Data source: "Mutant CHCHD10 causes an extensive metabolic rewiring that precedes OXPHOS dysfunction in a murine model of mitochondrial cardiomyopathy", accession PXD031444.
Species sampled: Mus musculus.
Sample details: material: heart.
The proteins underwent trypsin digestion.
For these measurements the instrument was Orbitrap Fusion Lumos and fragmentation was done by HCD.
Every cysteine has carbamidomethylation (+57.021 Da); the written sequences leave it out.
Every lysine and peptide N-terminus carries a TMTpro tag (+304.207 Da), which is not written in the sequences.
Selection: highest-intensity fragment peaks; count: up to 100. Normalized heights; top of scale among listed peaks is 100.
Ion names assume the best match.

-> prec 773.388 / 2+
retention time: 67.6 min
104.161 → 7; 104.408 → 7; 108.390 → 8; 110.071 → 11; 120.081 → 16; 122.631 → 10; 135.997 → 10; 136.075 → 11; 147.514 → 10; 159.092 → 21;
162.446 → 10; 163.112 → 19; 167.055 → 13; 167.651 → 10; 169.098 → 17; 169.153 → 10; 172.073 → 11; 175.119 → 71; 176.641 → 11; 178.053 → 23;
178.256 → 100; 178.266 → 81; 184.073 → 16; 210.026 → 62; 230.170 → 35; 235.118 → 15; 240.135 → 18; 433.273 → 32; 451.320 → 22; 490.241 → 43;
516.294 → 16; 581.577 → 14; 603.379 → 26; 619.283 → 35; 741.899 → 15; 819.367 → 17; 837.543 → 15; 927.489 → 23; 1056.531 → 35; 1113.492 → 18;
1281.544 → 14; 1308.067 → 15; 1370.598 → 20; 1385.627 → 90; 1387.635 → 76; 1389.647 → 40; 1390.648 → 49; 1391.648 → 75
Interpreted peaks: F immonium (120.08), W immonium (159.09), y1+ (175.12), b1+ (433.27), y3+ (490.24), y4+ (619.28), y6+ (819.37), b5+ (927.49), b6+ (1056.53), y8+ (1113.49)
Best match: QFFAEEWER
Estimated probability: 99%
Modifications: only the fixed ones
Backbone bonds with an ion: 5 of 8
Protein: Trafficking protein, kinesin binding 2 (Trak2, Q6P9N8)
Residues: 499-507